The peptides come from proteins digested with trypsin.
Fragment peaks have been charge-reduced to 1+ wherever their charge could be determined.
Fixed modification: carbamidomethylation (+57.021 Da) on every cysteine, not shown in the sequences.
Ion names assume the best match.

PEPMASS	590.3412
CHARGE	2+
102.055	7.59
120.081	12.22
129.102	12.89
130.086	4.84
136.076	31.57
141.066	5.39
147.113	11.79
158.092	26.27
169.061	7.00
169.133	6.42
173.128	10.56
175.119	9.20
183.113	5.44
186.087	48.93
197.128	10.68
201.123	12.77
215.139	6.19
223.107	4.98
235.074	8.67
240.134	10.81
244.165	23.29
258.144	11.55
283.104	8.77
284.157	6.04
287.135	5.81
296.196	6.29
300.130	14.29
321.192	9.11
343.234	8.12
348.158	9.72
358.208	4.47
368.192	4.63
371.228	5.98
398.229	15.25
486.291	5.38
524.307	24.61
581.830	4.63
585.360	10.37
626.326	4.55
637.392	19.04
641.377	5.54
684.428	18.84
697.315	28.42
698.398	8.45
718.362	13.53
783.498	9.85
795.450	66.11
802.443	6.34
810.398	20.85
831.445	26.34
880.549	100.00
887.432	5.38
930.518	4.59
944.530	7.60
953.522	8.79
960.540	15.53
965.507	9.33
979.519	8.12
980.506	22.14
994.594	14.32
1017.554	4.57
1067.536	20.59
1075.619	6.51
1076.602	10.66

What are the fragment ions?
102.055 immonium E, 129.102 y1-H2O, 130.086 y1-NH3, 147.113 y1, 158.092 a2, 169.061 b2-NH3, 186.087 b2, 244.165 y2, 283.104 b3-NH3, 296.196 PVV internal, 300.130 b3, 486.291 y4, 524.307 y10-H2O²⁺, 581.830 precursor-NH3²⁺, 585.360 y5, 637.392 PVVVEI internal, 684.428 y6, 783.498 y7, 880.549 y8, 994.594 y9

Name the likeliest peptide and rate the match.
NANPVVVEIPK (secure)

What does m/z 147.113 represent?
m/z 147.113: y1, the last residue (K), charge 1+.

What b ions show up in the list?
b2 and b3.

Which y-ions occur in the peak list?
y1, y2, y4, y5, y6, y7, y8 and y9.

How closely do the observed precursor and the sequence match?
m/z (calc) = 590.3402; error = +1.6 ppm.